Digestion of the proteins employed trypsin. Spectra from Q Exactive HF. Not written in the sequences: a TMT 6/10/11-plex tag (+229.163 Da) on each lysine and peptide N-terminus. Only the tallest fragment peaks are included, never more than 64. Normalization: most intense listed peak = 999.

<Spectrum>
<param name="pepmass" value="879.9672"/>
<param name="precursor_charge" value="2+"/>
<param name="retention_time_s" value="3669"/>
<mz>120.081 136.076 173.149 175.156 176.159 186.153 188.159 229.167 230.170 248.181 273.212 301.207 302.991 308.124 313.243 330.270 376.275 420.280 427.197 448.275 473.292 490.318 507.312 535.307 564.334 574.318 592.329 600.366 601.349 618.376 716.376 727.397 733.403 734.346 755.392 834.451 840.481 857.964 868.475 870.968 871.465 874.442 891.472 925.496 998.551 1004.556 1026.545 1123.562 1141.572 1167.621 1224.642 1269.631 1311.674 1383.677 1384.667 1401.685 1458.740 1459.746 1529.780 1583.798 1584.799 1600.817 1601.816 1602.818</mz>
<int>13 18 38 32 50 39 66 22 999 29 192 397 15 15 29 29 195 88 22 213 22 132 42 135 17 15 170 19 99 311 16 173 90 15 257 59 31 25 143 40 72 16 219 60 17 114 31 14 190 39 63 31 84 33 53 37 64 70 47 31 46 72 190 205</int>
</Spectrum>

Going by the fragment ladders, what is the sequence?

For precursor m/z 879.9672 and charge 2+: neutral mass 1757.920 Da.

The y series is read from the C-terminus and starts from water plus a proton (19.018):
y1 376.275: +357.257 = K(+229.16)
y2 490.318: +114.043 = N
y3 618.376: +128.058 = Q
y4 733.403: +115.027 = D
y5 834.451: +101.048 = T
y6 891.472: +57.021 = G
y7 1004.556: +113.084 = L/I
y8 1167.621: +163.065 = Y
y9 1224.642: +57.021 = G
y10 1311.674: +87.032 = S
y11 1458.740: +147.066 = F
From the end of the y ladder to the whole peptide (MH+): 300.19 = A with the terminal +229.16

b ladder from the N-terminus, baseline proton = 1.007:
b1 301.207: +300.200 = A with the terminal +229.16
b2 448.275: +147.068 = F
b3 535.307: +87.032 = S
b4 592.329: +57.022 = G
b5 755.392: +163.063 = Y
b6 868.475: +113.083 = L/I
b7 925.496: +57.021 = G
b8 1026.545: +101.049 = T
b9 1141.572: +115.027 = D
b10 1269.631: +128.059 = Q
b11 1383.677: +114.046 = N
What remains between the final b ion and the whole peptide (MH+, less water)? 357.24 = K(+229.16)

The matched sequence, AFSGYLGTDQNK, has a theoretical mass of 1757.935 Da. Caveat: nothing in these steps tells L from I.

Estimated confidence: 99%
Peak annotations: 120.081: Imm-F | 136.076: Imm-Y | 230.170: intact tag | 273.212: a1 | 301.207: b1 | 308.124: int. SGY | 376.275: y1 | 420.280: a2 | 448.275: b2 | 473.292: y2-NH3 | 490.318: y2 | 507.312: a3 | 535.307: b3 | 564.334: a4 | 574.318: b4-H2O | 592.329: b4 | 600.366: y3-H2O | 601.349: y3-NH3 | 618.376: y3 | 716.376: y4-NH3 | 727.397: a5 | 733.403: y4 | 755.392: b5 | 834.451: y5 | 840.481: a6 | 868.475: b6 | 870.968: p-H2O 2+ | 871.465: p-NH3 2+ | 874.442: y6-NH3 | 891.472: y6 | 925.496: b7 | 998.551: a8 | 1004.556: y7 | 1026.545: b8 | 1123.562: b9-H2O | 1141.572: b9 | 1167.621: y8 | 1224.642: y9 | 1269.631: b10 | 1311.674: y10 | 1383.677: b11 | 1458.740: y11 | 1459.746: y11 iso1